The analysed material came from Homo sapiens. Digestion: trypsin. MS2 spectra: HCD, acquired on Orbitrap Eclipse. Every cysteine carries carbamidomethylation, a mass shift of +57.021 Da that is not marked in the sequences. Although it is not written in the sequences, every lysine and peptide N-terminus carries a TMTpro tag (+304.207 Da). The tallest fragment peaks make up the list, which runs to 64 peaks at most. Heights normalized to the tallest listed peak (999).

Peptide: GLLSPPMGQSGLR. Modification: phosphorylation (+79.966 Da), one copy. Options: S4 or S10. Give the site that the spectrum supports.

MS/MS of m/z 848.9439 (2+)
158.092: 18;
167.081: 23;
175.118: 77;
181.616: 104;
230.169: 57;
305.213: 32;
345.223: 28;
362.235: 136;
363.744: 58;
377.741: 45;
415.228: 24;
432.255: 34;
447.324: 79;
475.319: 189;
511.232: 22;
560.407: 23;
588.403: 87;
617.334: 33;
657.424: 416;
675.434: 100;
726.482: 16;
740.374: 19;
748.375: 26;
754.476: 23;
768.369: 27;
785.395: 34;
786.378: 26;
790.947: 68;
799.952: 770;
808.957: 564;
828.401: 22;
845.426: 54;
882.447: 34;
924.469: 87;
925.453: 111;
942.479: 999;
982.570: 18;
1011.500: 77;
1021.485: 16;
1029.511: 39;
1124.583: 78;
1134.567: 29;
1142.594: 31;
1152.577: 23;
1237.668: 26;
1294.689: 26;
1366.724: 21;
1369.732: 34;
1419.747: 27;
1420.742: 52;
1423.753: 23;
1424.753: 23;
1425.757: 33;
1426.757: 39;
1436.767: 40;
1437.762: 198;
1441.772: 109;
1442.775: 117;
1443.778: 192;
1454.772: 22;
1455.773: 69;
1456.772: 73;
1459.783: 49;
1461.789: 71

Ion evidence (y4 at 432.255, y8 at 845.426 and y9 at 942.479) fits S4, not S10. Localized to S4: GLLS[Phospho]PPMGQSGLR.

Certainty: very high, 99%
Peak assignments: 942.479 = y9, 799.952 = precursor-H3PO4^2+, 657.424 = b4-H3PO4, 475.319 = b2, 362.235 = b1, 925.453 = y9-NH3, 924.469 = y9-H2O, 588.403 = b3, 447.324 = a2, 1124.583 = y11-H3PO4, 175.118 = y1, 1011.500 = y10-H3PO4, 845.426 = y8, 432.255 = y4, 617.334 = y6, 305.213 = intact tag, 345.223 = y3, 1237.668 = y12-H3PO4, 748.375 = y7, 415.228 = y4-NH3, 754.476 = b5-H3PO4, 560.407 = a3, 828.401 = y8-NH3, 511.232 = PPMGQ internal, 158.092 = y1-NH3, 982.570 = b7-H3PO4